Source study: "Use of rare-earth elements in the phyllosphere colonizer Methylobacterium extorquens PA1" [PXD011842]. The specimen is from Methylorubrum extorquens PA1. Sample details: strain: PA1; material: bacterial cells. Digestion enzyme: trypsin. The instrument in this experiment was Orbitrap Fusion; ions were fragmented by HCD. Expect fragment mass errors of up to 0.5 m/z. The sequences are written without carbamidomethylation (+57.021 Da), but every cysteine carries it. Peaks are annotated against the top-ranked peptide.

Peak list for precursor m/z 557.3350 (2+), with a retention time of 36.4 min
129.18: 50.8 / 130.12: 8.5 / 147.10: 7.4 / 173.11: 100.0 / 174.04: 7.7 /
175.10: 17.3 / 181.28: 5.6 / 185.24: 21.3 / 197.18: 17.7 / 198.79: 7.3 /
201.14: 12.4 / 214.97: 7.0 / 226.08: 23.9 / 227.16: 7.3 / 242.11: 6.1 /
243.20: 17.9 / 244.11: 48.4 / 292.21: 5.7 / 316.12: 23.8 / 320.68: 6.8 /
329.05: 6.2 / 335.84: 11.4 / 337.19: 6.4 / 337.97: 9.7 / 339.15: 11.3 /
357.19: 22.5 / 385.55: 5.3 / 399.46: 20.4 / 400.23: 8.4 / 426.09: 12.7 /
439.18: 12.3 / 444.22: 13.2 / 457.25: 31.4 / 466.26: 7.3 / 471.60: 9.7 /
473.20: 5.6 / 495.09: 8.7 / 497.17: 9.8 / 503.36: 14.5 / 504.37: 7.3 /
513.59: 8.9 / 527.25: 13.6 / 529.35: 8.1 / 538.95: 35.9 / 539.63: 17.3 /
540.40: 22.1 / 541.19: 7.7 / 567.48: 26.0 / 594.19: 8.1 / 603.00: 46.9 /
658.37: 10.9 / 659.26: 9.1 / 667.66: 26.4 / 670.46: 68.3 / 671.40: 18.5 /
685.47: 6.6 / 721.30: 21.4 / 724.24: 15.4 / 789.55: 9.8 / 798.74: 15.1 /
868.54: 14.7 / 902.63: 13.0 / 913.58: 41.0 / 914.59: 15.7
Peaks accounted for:
175.10 → y1
670.46 → y6
335.84 → y6(2+)
913.58 → y8
457.25 → y8(2+)
201.14 → b2
316.12 → b3
444.22 → b4
868.54 → b8
173.11 → a2
529.35 → a5
540.40 → b5-NH3 or y5-NH3
671.40 → y6 iso1
914.59 → y8 iso1
Candidates:
- SIDKLPITAR [98%]
Chemical formula: C49H88N14O15
Monoisotopic mass: 1112.6554 Da
Precursor error: +0.1 ppm
Bond coverage: 5 of 9
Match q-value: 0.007
Protein: Transcription elongation factor GreA (greA, A0A1S1P4F8)
Residues: 2-11
Taxon: Methylorubrum extorquens
Order taken from the database: S1-I2, L5-T8